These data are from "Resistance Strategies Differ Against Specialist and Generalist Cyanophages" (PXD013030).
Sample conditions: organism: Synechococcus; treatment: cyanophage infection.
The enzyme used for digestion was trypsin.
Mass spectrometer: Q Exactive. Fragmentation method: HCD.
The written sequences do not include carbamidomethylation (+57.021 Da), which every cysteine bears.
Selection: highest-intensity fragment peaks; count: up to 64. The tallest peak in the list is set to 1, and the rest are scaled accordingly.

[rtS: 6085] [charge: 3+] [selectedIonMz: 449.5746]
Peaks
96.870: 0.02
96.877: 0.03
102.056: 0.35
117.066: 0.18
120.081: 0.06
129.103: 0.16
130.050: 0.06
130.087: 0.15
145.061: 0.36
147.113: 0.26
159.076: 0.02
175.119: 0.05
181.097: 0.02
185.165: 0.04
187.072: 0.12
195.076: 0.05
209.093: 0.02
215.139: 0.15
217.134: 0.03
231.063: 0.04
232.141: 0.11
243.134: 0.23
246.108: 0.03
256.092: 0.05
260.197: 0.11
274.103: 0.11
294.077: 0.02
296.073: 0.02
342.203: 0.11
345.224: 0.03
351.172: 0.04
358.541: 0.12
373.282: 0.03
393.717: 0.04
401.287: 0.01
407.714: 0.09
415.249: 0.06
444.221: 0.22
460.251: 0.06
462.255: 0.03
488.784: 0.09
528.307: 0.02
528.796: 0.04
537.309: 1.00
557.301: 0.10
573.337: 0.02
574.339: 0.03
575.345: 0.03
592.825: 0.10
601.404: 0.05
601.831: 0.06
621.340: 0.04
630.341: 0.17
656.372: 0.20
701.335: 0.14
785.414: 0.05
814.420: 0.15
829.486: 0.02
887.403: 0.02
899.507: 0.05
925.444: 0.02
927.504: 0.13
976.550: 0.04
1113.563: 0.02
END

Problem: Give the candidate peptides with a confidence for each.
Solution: SGEPFNRGEILK (almost certain)

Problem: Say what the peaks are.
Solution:
  537.309 y9++
  145.061 b2+
  102.056 imm. E
  147.113 y1+
  243.134 int EI
  117.066 a2+
  630.341 y11++
  129.103 y1-H2O+
  130.087 y1-NH3+
  215.139 int EI-CO
  701.335 int PFNRGE
  187.072 int GE
  358.541 y9+++
  274.103 b3+
  260.197 y2+
  592.825 y10-H2O++
  488.784 y8++
  415.249 y7++
  601.831 y10++
  120.081 imm. F
  256.092 b3-H2O+
  528.796 y9-NH3++
  621.340 y11-H2O++
  976.550 y8+
  246.108 a3+
  373.282 y3+
  159.076 int GE-CO
  528.307 y9-H2O++
  829.486 y7+